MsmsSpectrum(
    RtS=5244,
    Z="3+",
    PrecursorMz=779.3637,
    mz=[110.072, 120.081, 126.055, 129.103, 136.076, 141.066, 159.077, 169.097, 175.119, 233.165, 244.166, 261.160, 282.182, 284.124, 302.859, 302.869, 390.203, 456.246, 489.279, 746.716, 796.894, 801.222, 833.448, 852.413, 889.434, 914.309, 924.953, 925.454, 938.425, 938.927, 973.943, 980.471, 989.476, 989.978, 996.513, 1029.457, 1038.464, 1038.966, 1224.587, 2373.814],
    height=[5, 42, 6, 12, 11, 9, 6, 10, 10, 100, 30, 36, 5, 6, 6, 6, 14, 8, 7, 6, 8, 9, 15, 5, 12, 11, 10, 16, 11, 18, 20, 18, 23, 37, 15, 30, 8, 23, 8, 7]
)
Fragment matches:
a2 233.165
immonium F 120.081
y18-H3PO4^2 13C 989.978
b2 261.160
y18-H2O^2 1029.457
y18-H3PO4^2 989.476
y17^2 973.943
y16^2 13C 938.927
y17-H3PO4^2 13C 925.454
y8 833.448
y9 996.513
b3 390.203
y16-H3PO4^2 889.434
y16^2 938.425
immonium Y 136.076
y17-H3PO4^2 924.953
y1 175.119
internal GT-H2O 141.066
y18^2 1038.464
y14-H3PO4^2 796.894
y4 489.279
internal GT 159.077
immonium H 110.072
Suggested sequence: FIEAGQYNS[+79.9663]HLYGTSVQSVR
Reliability: high, 90%
Alternative assignments: none close
Modifications: phosphorylation on S9
Elemental formula: C100H151N28O35P
Share of listed intensity explained: 73%
Bonds covered: 7 of 19
Species: Homo sapiens
Measured neutral mass: 2335.069 Da

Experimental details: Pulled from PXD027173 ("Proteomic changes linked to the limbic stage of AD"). The biological material was derived from Homo sapiens. Experimental condition: material: brain tissue, entorhinal cortex; clinical group: Alzheimer's disease (Braak stage III-IV); extract: Fe(III)-IMAC phosphopeptide enrichment. Protease: trypsin. Instrument: Q Exactive HF, HCD.